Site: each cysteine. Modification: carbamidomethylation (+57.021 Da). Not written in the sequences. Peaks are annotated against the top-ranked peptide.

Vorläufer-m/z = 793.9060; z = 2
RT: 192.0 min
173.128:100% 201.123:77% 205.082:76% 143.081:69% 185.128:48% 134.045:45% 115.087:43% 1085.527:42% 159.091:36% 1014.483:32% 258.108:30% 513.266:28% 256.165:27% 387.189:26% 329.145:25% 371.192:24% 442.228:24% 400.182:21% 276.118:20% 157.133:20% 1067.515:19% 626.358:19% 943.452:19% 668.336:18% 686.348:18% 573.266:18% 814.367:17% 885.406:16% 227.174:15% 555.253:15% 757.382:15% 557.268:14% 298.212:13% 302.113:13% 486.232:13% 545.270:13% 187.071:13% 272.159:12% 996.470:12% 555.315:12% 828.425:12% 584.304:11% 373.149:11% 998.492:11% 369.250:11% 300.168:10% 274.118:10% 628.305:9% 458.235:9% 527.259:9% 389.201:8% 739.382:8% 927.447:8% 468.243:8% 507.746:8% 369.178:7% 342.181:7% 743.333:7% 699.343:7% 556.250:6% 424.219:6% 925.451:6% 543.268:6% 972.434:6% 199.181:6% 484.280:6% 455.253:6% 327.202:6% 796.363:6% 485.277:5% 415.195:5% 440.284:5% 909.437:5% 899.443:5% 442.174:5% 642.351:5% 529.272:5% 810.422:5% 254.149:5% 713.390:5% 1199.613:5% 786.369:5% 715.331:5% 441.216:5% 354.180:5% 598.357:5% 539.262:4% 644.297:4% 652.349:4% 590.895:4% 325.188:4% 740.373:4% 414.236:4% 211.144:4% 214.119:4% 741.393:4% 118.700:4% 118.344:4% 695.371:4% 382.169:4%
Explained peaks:
115.087	int AA-CO
134.045	y1
143.081	int AA
157.133	int LA-CO
159.091	imm W
173.128	a2
185.128	int LA
187.071	y2-H2O
199.181	int IL-CO
201.123	b2
205.082	y2
227.174	int IL
254.149	b3-H2O
256.165	int LAA
258.108	y3-H2O
272.159	b3
274.118	int DW-CO
276.118	y3
298.212	int AIL
300.168	int WL
302.113	int DW
329.145	int AADA
369.178	b4-H2O
369.250	int AAIL
371.192	y4-H2O
373.149	int ADW
387.189	b4
389.201	y4
415.195	int DWL
484.280	y5-H2O
486.232	int LADW
545.270	a5
555.253	b5-H2O
555.315	y6-H2O
573.266	b5
626.358	y7-H2O
668.336	b6-H2O
686.348	b6
739.382	b7-H2O
757.382	b7
810.422	b8-H2O
828.425	b8
925.451	b9-H2O
943.452	b9
996.470	b10-H2O
1014.483	b10
1067.515	b11-H2O
1085.527	b11
First choice: SLADWLAADAAILAAD
Reliability: high, 99%
Other possibilities: -
Precursor error: -0.8 ppm
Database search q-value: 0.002
Specificity: one end was not made by the enzyme
Stretches of unproven order: S1-L2

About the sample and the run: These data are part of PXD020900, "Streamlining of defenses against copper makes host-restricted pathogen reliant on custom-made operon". The origin of the sample is Bordetella bronchiseptica. Recorded for this sample: material: cells; medium: Stainer-Scholte medium. The proteins were cleaved with trypsin. Instrument | Q Exactive.